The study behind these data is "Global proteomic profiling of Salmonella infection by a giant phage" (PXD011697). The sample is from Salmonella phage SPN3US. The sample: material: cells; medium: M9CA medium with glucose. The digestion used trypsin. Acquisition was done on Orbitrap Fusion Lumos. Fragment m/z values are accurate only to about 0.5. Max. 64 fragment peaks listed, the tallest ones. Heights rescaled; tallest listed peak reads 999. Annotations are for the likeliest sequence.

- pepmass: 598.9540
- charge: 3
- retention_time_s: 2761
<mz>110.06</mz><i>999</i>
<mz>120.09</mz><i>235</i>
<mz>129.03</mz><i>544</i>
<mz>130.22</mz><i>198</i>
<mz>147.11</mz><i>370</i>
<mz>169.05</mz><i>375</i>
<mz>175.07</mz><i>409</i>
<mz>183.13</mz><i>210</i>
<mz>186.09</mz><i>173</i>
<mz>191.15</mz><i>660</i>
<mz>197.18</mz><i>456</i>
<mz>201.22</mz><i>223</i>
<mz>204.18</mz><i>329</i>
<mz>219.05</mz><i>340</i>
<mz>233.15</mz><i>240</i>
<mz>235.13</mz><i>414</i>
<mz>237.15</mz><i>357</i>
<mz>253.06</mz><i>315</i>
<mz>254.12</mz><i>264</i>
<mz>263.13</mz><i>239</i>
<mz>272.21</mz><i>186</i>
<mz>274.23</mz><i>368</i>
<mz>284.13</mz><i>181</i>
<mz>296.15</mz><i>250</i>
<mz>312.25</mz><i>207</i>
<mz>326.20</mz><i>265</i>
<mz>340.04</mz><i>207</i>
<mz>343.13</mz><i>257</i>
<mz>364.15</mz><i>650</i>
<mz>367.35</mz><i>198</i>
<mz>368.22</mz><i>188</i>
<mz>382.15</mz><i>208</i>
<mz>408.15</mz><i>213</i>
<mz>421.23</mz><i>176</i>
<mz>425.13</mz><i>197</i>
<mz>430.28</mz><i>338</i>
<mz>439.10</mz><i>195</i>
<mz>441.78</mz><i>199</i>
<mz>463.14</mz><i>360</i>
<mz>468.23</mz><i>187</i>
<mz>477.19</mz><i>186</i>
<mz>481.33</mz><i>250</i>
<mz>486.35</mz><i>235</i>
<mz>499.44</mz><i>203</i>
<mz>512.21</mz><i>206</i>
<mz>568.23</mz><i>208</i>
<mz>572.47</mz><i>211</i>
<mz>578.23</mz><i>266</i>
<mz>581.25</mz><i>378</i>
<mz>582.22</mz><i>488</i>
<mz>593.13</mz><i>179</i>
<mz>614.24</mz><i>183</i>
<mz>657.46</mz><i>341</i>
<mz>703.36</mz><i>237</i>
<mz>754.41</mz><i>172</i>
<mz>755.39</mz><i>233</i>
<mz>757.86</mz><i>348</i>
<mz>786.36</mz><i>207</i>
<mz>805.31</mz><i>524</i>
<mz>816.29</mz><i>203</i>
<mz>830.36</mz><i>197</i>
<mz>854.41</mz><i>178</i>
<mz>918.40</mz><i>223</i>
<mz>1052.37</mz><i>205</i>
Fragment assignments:
147.11 y_1 +K
204.18 y_2 +G
364.15 y_3 +C(+57.02)
463.14 y_4 +V
578.23 y_5 +D
805.31 y_7 +NL
918.40 y_8 +L
614.24 y_11++ +GHD
757.86 y_14++ +STV
235.13 b_4++
568.23 b_5 +V
129.03 y_1-H2O
186.09 y_2-H2O
263.13 b_2-H2O
430.28 b_8-H2O++
253.06 a_2
593.13 p-H2O+++
110.06 imm. H
Potential peptides:
1) (+42.01)-THSTVGHDLNLDVC(+57.02)GK (confidence 0.90)
Chemical formula: C74H119N23O27S
Share of listed intensity explained: 36%
Backbone bonds with an ion: 10 of 15
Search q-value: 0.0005
Stretches of unproven order: T1-H2, S3-T4, G6-D8, N10-L11